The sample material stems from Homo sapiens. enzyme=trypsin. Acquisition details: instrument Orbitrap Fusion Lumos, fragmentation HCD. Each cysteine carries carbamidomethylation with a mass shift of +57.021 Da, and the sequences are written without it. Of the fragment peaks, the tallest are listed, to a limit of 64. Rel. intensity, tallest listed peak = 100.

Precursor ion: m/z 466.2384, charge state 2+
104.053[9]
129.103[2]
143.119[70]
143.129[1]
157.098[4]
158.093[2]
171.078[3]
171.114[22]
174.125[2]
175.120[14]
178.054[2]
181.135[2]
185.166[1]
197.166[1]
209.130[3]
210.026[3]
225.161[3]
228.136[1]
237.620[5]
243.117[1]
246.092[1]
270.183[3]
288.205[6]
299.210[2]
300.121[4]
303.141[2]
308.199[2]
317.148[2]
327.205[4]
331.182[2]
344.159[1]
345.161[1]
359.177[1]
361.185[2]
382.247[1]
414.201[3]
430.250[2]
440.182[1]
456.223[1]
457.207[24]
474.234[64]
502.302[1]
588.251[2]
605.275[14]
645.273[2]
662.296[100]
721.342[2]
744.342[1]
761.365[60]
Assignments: y1 = 175.120, y3 = 361.185, y4 = 474.234, y4²⁺ = 237.620, y5 = 605.275, y5²⁺ = 303.141, y6 = 662.296, y7 = 761.365, b2 = 171.114, b3 = 270.183, b4 = 327.205, y1-NH3 = 158.093, y3-NH3 = 344.159, y4-H2O = 456.223, y4-NH3 = 457.207, y5-NH3 = 588.251, y6-NH3 = 645.273, y7-NH3 = 744.342, a2 = 143.119, a4 = 299.210, internal-VG-CO = 129.103, internal-VG = 157.098, internal-P(+15.99)G = 171.078, internal-P(+15.99)GQ(+0.98) = 300.121, imm M = 104.053
Proposed peptide: GIVGMP(+15.99)GQ(+0.98)R [confident]
Elemental formula: C38H66N12O13S
Precursor mass error: +3.2 ppm
Cleavages seen: 6 of 8
From protein: Collagen alpha-2(V) chain (COL5A2, P05997)
Organism: Homo sapiens